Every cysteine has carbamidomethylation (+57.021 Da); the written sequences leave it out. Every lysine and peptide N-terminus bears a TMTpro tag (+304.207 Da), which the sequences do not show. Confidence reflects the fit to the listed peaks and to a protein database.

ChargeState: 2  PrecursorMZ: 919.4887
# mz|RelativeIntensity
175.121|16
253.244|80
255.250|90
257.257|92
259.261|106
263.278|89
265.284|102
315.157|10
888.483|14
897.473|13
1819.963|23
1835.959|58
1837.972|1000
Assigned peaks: 175.121 y1, 888.483 y8, 1837.972 p
Top hit: TWTAADTAAQITQR (0.60)
Precursor neutral mass: 1836.963 Da

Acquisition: Sample origin: Cricetulus griseus. Sample conditions: run type: fraction series; strain: CHO-K1 GS; material: cells; extract: tryptic peptides, high pH reversed-phase fraction; fraction: fraction 3. The protein sample was treated with trypsin for digestion. The data come from timsTOF Pro.